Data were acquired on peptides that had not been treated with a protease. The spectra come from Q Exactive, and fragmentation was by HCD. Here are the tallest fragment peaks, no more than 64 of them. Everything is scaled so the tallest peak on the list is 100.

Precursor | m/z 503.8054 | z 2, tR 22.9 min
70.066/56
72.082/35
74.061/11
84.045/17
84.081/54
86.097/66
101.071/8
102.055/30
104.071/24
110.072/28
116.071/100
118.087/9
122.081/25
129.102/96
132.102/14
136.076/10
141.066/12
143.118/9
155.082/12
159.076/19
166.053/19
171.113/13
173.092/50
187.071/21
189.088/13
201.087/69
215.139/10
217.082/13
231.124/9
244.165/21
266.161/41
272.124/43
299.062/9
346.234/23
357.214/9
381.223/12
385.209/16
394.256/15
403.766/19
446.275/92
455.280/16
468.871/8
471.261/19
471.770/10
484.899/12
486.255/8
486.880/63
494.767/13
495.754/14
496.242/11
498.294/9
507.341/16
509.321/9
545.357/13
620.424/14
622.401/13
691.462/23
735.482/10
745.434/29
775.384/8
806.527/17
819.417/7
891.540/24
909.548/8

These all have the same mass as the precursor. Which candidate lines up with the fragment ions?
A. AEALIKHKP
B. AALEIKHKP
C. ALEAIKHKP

Choice A (AEALIKHKP).

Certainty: 0.99
Labelled peaks: [(70.066, "immonium P"), (84.045, "immonium E-H2O"), (84.081, "immonium K-NH3"), (86.097, "immonium L/I"), (102.055, "immonium E"), (110.072, "immonium H"), (116.071, "y(1)"), (173.092, "a(2)"), (201.087, "b(2)"), (244.165, "y(2)"), (266.161, "internal KH"), (272.124, "b(3)"), (357.214, "a(4)"), (381.223, "y(3)"), (385.209, "b(4)"), (394.256, "internal KHK"), (403.766, "y(7)++"), (446.275, "b(8)++"), (498.294, "b(5)"), (507.341, "internal IKHK"), (509.321, "y(4)"), (622.401, "y(5)"), (735.482, "y(6)"), (745.434, "b(7)-H2O"), (806.527, "y(7)"), (891.540, "b(8)")]